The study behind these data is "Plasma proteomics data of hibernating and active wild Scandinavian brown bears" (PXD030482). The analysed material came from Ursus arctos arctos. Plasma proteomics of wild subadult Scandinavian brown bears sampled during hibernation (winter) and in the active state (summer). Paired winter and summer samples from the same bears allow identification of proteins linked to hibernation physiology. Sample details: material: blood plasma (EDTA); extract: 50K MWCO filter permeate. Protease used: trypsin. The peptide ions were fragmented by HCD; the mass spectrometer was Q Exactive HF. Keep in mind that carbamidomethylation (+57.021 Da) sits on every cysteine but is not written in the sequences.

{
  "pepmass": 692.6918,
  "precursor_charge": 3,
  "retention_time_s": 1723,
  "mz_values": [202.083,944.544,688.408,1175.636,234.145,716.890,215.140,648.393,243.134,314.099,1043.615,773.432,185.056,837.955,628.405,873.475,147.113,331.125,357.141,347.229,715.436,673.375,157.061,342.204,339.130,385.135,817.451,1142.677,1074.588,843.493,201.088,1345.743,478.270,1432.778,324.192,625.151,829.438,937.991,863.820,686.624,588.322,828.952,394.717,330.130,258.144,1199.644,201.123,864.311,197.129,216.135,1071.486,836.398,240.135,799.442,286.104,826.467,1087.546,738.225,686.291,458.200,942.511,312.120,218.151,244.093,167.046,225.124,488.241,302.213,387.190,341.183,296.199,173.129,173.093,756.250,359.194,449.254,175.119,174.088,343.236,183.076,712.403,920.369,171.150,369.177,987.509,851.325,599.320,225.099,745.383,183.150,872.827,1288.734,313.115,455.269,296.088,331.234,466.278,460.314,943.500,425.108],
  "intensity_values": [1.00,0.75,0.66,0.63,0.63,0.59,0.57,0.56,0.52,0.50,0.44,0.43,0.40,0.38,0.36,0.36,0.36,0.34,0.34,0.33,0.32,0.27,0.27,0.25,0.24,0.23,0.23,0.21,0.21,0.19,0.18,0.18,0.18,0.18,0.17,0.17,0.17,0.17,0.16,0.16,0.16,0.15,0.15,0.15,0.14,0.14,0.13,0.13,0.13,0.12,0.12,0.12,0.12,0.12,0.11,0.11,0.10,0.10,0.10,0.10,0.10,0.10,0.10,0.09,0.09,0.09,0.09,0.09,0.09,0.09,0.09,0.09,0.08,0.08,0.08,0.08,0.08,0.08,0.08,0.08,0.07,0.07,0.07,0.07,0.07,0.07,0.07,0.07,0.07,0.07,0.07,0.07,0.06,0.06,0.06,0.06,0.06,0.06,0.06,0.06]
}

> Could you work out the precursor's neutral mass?
2075.054 Da; that is (m/z − 1.00728) times 3.

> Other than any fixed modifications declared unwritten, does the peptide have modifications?
No, nothing to report.

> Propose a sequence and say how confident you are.
SNEAELSGITEKEPLMLSK
Estimated confidence: confident, 99%

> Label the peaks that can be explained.
| m/z | ion |
|---|---|
| 147.113 | y1 |
| 234.145 | y2 |
| 347.229 | y3 |
| 478.270 | y4 |
| 688.408 | y6 |
| 817.451 | y7 |
| 1074.588 | y9 |
| 1175.636 | y10 |
| 588.322 | y10++ |
| 1345.743 | y12 |
| 673.375 | y12++ |
| 1432.778 | y13 |
| 716.890 | y13++ |
| 773.432 | y14++ |
| 837.955 | y15++ |
| 873.475 | y16++ |
| 937.991 | y17++ |
| 202.083 | b2 |
| 331.125 | b3 |
| 216.135 | y2-H2O |
| 799.442 | y7-H2O |
| 828.952 | y15-H2O++ |
| 829.438 | y15-NH3++ |
| 185.056 | b2-NH3 |
| 313.115 | b3-H2O |
| 314.099 | b3-NH3 |
| 385.135 | b4-NH3 |
| 174.088 | a2 |
| 173.093 | int EA-CO |
| 173.129 | int LS-CO |
| 183.076 | int EA-H2O |
| 197.129 | int IT-H2O |
| 201.088 | int EA |
| 201.123 | int LS |
| 215.140 | int IT |
| 225.124 | int EL-H2O |
| 240.135 | int EK-H2O |
| 243.134 | int EL |
| 244.093 | int NE |
| 258.144 | int EK |
| 312.120 | int EAE-H2O |
| 330.130 | int EAE |
| 341.183 | int TEK-H2O |
| 359.194 | int TEK |
| 369.177 | int EKE-H2O |
| 387.190 | int EKE |
| 455.269 | int PLML |

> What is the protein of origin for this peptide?
Alpha-1-antitrypsin-like (SERPINA1, A0A452TBW8, Ursus maritimus), residues 340 to 358 (not unique: other genes encoding it, 1).

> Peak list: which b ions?
b2 and b3.

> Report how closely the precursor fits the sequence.
Error +3.8 ppm vs. calculated m/z 692.6892.

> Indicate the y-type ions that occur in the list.
y1, y2, y3, y4, y6, y7, y9, y10, y12, y13, y14, y15, y16 and y17.